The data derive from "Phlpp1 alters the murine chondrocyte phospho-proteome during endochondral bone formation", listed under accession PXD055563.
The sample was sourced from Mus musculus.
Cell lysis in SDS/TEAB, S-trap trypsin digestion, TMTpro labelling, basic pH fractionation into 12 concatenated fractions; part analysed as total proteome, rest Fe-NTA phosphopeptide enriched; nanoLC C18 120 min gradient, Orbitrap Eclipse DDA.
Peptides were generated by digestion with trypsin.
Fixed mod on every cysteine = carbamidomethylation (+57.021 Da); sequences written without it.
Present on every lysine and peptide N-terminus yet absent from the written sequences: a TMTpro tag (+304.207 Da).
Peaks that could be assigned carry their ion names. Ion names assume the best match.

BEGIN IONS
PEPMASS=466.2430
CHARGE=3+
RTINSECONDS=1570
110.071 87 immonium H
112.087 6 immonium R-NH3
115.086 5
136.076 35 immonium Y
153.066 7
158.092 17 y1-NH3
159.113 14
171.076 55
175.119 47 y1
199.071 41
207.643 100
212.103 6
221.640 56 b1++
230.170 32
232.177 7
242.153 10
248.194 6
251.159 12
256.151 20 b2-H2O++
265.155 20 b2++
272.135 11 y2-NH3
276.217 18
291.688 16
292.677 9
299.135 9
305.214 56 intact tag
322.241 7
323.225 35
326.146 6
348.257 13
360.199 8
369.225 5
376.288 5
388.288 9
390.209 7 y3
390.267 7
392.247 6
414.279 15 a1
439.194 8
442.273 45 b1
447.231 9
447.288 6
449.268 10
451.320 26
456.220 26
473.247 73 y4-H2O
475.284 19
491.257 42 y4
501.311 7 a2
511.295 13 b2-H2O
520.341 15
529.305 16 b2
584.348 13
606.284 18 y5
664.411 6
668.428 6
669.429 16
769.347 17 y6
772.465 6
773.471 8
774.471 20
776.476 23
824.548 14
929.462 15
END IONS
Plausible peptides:
- HSVYDTTNR (confidence 99%)
Calculated monoisotopic mass: 1395.7067 Da
Intensity explained: 47%
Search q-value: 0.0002
Protein's organism: Mus musculus
Neutral mass: 1395.707 Da
Order taken from the database: T7-N8